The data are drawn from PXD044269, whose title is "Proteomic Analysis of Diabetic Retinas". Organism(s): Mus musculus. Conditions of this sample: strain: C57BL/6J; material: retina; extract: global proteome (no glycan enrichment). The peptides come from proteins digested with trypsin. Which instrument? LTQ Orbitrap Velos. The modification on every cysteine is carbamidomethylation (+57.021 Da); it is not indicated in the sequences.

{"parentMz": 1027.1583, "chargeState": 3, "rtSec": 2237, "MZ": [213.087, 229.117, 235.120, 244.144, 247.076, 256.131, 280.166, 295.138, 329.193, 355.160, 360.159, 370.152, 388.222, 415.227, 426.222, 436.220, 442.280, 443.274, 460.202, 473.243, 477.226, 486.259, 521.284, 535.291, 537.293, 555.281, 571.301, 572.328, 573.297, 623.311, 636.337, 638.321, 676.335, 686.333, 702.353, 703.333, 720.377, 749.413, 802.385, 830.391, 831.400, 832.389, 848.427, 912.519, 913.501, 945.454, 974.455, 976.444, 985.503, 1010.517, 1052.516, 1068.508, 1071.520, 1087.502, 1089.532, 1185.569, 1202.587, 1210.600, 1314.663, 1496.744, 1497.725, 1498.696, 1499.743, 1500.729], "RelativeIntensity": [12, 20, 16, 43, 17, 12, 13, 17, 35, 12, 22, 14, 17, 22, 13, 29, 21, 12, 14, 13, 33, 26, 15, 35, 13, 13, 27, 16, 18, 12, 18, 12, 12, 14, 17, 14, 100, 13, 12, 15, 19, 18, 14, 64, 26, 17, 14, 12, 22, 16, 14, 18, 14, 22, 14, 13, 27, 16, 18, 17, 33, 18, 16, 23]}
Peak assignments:
235.120 → y5-17(2+)
370.152 → int. MTH
415.227 → y4
486.259 → y5
555.281 → b6-18
573.297 → b6
720.377 → y7
831.400 → y8-17
848.427 → y8
974.455 → b17(2+)
985.503 → y9
1089.532 → y18(2+)
1314.663 → y12-64
1497.725 → b14-18
Hits: {"TVLDSGISELMTHMWFVM(ox)HQPHAGNPK": 0.40, "TVLDSGISELMTHM(ox)WFVMHQPHAGNPK": 0.30, "TVLDSGISELM(ox)THMWFVMHQPHAGNPK": 0.20}
Protein: Alpha-crystallin A chain (Cryaa, P24622) | Protein positions: 55-81 | Taxon: Mus musculus | Observed mass: 3078.453 Da